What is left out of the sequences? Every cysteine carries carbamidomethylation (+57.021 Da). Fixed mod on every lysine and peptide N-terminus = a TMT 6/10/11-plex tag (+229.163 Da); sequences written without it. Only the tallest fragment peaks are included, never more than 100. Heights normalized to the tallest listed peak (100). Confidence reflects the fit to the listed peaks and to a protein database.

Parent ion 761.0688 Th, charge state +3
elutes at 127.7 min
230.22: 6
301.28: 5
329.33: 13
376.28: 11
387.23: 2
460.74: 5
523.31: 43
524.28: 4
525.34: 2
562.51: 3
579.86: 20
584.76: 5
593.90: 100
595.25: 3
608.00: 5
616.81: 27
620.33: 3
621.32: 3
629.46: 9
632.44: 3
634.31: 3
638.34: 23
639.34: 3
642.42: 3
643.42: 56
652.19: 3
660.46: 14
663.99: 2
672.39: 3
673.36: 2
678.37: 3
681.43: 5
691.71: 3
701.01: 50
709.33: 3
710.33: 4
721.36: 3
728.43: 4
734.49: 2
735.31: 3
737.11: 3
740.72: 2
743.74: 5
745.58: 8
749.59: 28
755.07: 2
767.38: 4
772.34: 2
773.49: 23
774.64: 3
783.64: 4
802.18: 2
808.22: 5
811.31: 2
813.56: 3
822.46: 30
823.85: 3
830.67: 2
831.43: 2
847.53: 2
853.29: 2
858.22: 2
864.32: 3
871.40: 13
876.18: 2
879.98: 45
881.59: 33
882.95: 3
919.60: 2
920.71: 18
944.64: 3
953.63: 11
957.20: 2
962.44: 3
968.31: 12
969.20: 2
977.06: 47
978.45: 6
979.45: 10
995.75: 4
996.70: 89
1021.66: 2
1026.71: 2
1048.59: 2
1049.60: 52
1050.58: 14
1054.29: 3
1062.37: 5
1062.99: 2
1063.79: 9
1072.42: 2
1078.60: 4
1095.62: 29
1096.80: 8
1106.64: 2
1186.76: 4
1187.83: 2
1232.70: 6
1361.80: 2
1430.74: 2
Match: VPSFIFEHVDNEDFK (almost certain, 99%)
Modifications: only the fixed ones
Theoretical neutral mass: 2280.1832 Da
Error: +0.6 ppm
Backbone bonds with an ion: 12 of 14
From protein: non-specific serine/threonine protein kinase (PAPYR_4333, A0ABQ8UPF8)
Protein's organism: Paratrimastix pyriformis
Order not shown by the fragments: P2-F4
Peak identities:
- a1, 301.28
- b1, 329.33
- y1, 376.28
- y2, 523.31
- y2 M+1, 524.28
- b8^2+, 593.90
- y8^2+, 616.81
- y3, 638.34
- y3 M+1, 639.34
- b4-18, 642.42
- b9^2+, 643.42
- b4, 660.46
- y9^2+, 681.43
- b10^2+, 701.01
- y4, 767.38
- b5, 773.49
- b5 M+1, 774.64
- b12^2+, 822.46
- b13-18^2+ or b13-17^2+, 871.40
- b13^2+, 879.98
- y5, 881.59
- b6, 920.71
- b14^2+, 953.63
- y14-18^2+, 968.31
- y14^2+, 977.06
- y6-17, 979.45
- y6, 996.70
- b7, 1049.60
- b7 M+1, 1050.58
- y7, 1095.62
- y7 M+1, 1096.80
- b8, 1186.76
- b8 M+1, 1187.83
- y8, 1232.70
- y9, 1361.80

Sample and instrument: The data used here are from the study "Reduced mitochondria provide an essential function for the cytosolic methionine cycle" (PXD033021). Sample source (organism): Paratrimastix pyriformis. Conditions of this sample: material: cells; tmt channels: differential centrifugation subcellular fractions (LOPIT). Proteins were proteolysed with trypsin. Acquired on Orbitrap Fusion with CID. MS2 resolution: low (0.5 m/z tolerance).